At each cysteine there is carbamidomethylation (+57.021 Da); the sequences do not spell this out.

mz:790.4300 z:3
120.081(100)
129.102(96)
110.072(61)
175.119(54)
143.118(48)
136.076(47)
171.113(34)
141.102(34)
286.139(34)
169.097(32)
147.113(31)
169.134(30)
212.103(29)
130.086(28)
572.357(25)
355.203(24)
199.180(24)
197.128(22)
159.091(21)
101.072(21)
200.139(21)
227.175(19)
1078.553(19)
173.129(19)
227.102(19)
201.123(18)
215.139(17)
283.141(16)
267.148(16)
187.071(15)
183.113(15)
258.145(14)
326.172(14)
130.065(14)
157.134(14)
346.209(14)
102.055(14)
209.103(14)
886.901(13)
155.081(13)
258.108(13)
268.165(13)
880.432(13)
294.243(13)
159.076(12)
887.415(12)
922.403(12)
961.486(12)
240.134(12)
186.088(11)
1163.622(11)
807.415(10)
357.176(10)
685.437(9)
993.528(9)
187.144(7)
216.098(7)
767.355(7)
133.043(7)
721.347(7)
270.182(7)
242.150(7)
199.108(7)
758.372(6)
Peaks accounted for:
- imm(Q), 101.07
- imm(E), 102.06
- y1-H2O, 129.10
- y1-NH3, 130.09
- imm(Y), 136.08
- a2, 141.10
- y1, 147.11
- b2, 169.10
- y2-NH3, 258.15
- b3, 268.17
- y3, 346.21
- y6, 767.36
- y7, 880.43
- y8, 993.53
- y10, 1163.62
Peptide matches:
#1 APVEGIGQPEKVGLLLEYEAQK picked at isotope +1 [0.90]
Molecular formula: C107H174N26O34; Monoisotopic mass: 2367.2686 Da; Bond coverage: 8 of 21; From protein: SPRY domain-containing protein 4 (SPRYD4, Q8WW59); Taxon: Homo sapiens; Residues whose order the peaks leave open: A1-P2, E4-V12, G13-L14, E17-E19, A20-Q21

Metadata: organism=Homo sapiens. Sample details: material: peripheral blood mononuclear cells; treatment: inflammatory stimulation; extract: cytoplasmic protein fraction; method: Q Exactive, shotgun LC-MS/MS. The enzyme used for digestion was trypsin. Fragmentation was done with HCD.